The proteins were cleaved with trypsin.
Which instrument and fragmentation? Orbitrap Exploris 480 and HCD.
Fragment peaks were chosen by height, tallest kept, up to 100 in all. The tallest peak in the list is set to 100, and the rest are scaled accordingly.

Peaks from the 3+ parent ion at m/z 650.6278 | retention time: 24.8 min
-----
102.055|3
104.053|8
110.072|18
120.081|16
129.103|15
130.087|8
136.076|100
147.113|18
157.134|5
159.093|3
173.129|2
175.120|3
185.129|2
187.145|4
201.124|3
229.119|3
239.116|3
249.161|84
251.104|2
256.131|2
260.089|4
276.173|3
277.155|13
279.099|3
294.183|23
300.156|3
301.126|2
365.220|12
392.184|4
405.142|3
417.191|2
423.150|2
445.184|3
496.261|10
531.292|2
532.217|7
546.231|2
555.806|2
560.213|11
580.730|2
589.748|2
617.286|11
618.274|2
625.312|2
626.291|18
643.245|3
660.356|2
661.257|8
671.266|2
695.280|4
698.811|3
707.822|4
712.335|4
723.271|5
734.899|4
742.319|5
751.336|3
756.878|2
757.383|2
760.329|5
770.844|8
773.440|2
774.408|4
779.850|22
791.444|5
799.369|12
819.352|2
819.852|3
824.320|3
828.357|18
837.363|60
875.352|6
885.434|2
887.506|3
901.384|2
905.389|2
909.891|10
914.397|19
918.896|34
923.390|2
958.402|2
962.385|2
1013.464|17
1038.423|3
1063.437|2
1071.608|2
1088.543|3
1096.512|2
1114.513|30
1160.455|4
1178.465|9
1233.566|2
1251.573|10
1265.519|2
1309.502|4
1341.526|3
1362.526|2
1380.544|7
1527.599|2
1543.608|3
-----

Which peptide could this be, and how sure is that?
LYDGSYHTVDSSEMAFK (99%)

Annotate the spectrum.
mz,ion
102.06,imm E
104.05,imm M
110.07,imm H
120.08,imm F
129.10,y1-H2O
130.09,y1-NH3
136.08,imm Y
147.11,y1
173.13,TV-CO internal
201.12,TV internal
239.12,HT internal
249.16,a2
251.10,SY internal
260.09,DGS internal
276.17,y2-H2O
277.16,b2
279.10,YD internal
294.18,y2
365.22,y3
392.18,b3
423.15,YDGS internal
445.18,GSYH internal
496.26,y4
617.29,y11-H2O^2
626.29,y11^2
698.81,y12-H2O^2
707.82,y12^2
712.34,y6
751.34,y13^2
770.84,y14-H2O^2
779.85,y14^2
799.37,y7
828.36,y15-H2O^2
837.36,y15^2
909.89,y16-H2O^2
914.40,y8
918.90,y16^2
1013.46,y9
1096.51,y10-H2O
1114.51,y10
1233.57,y11-H2O
1251.57,y11